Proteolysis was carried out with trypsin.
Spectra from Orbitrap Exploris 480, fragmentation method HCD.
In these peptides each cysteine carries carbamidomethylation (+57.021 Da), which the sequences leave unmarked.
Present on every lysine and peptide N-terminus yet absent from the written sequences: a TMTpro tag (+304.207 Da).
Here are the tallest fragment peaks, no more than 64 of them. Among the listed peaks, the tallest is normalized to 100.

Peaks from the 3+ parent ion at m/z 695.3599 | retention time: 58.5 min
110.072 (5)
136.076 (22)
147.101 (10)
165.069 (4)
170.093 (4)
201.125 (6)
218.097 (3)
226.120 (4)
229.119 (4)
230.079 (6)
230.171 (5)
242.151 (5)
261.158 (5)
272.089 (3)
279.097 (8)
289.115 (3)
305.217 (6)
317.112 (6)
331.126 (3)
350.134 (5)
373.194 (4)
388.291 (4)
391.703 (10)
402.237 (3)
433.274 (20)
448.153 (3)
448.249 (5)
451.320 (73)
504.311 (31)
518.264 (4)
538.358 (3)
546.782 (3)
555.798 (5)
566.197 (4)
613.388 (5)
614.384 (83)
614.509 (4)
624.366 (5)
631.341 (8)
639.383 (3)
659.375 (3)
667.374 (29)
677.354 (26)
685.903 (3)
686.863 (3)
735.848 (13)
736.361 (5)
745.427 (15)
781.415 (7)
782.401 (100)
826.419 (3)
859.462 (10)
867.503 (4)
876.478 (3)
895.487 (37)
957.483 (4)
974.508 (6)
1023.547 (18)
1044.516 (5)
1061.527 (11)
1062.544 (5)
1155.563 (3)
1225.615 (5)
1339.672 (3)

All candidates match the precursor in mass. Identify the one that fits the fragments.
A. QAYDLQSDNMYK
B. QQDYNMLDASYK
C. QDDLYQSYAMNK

The answer is A. For the b and y ions, the match counts are 13 for A, 4 for B and 3 for C.

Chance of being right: 99%
Peak annotations: 451.320 -> y1, 614.384 -> y2, 745.427 -> y3, 859.462 -> y4, 974.508 -> y5, 1061.527 -> y6, 433.274 -> b1, 504.311 -> b2, 667.374 -> b3, 782.401 -> b4, 895.487 -> b5, 1023.547 -> b6, 1225.615 -> b8, 639.383 -> a3, 867.503 -> a5, 201.125 -> DL-CO internal, 229.119 -> DL internal, 230.079 -> DN internal, 242.151 -> LQ internal, 279.097 -> YD internal, 317.112 -> SDN internal, 331.126 -> QSD internal, 350.134 -> AYD internal, 448.153 -> SDNM internal, 136.076 -> Y immonium, 305.217 -> intact tag, 1062.544 -> y6 iso1